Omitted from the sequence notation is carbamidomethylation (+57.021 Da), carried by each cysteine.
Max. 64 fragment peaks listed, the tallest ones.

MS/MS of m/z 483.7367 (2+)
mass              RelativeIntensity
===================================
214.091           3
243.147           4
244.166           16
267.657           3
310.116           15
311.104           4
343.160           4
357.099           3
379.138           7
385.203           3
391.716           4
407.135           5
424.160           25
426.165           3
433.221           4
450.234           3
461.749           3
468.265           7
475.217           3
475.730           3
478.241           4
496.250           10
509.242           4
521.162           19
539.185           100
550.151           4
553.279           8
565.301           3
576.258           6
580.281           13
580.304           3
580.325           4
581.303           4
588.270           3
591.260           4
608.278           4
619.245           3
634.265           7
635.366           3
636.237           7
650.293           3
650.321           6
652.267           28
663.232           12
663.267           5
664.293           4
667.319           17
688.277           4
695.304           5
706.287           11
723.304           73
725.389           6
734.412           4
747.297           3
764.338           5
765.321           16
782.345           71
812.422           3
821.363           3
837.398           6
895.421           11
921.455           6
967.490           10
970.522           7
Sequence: ALDNGHDPK
Estimated confidence: very high
Not ruled out: none in contention
Mods: none
Elemental formula: C40H63N13O15
Theoretical neutral mass: 965.4567 Da
Error: +2.3 ppm
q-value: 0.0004
Observed mass: 965.459 Da
Labelled peaks: 723.304 (b7), 782.345 (y7), 424.160 (internal DNGH), 667.319 (y6), 244.166 (y2), 765.321 (y7-NH3), 310.116 (internal GHD), 580.281 (a6), 895.421 (y8), 706.287 (b7-NH3), 496.250 (y4), 553.279 (y5), 764.338 (y7-H2O), 343.160 (internal LDN), 608.278 (b6), 591.260 (b6-NH3), 478.241 (y4-H2O), 650.293 (y6-NH3), 475.217 (p-NH3++)

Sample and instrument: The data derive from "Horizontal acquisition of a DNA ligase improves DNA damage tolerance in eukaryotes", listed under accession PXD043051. The sample is from Adineta vaga. Peptides were produced with trypsin as the protease. The peptides were measured on timsTOF Pro.